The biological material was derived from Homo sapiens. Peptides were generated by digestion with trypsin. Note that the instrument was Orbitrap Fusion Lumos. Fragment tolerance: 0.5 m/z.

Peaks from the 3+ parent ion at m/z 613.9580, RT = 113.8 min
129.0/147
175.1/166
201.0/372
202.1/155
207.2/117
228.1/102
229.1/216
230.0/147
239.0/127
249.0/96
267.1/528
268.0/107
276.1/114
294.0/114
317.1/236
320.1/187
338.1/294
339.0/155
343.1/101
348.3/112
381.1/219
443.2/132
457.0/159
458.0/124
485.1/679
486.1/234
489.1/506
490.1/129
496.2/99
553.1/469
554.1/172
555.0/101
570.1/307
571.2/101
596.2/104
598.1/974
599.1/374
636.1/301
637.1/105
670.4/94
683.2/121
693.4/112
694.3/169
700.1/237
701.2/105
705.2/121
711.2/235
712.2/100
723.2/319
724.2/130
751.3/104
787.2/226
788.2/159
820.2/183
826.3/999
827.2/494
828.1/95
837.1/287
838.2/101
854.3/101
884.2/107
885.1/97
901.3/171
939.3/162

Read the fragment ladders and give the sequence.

The precursor ion (m/z 613.9580, charge 3+) has a neutral mass of 1838.852 Da.

The y series is read from the C-terminus and starts from water plus a proton (19.018):
y2 294.0: +275.0 = a gap that may be F + K/Q, or K/Q + M(+15.99) (this step gives no order)
y3 381.1: +87.1 = S
y4 496.2: +115.1 = D
y5 553.1: +56.9 = G
y6 700.1: +147.0 = F
y7 787.2: +87.1 = S
y8 901.3: +114.1 = N
From the final y ion to the full peptide (MH+): 938.6 = an open gap

b-ion ladder, read starting at the N-terminus, from a single proton (1.007):
b2 267.1: +266.1 = a gap that may be C + Y, or E + H (this step gives no order)
b3 338.1: +71.0 = A
b4 485.1: +147.0 = F
b5 598.1: +113.0 = L/I
b6 711.2: +113.1 = L/I
b7 826.3: +115.1 = D
b8 939.3: +113.0 = L/I

These singly charged ions give only part of the sequence: [266.1 Da]AFLLDLNSFGDS[275.0 Da]. L is written for L/I.

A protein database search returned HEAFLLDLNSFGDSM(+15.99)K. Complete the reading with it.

266.1 Da is HE, whose residues add up to 266.102.
275.0 Da is M(+15.99)K, whose residues add up to 275.130.
The whole peptide comes to 1838.851 Da, against 1838.852 measured.

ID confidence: 0.99
Assignments: 129.0 -> y1-18 | 239.0 -> a2 | 249.0 -> b2-18 | 267.1 -> b2 | 276.1 -> y2-18 | 294.0 -> y2 | 338.1 -> b3 | 381.1 -> y3 | 485.1 -> b4 | 486.1 -> b4 iso1 | 496.2 -> y4 | 553.1 -> y5 | 554.1 -> y5 iso1 | 598.1 -> b5 | 599.1 -> b5 iso1 | 683.2 -> y6-17 | 700.1 -> y6 | 701.2 -> y6 iso1 | 711.2 -> b6 | 712.2 -> b6 iso1 | 787.2 -> y7 | 826.3 -> b7 | 827.2 -> b7 iso1 | 901.3 -> y8 | 939.3 -> b8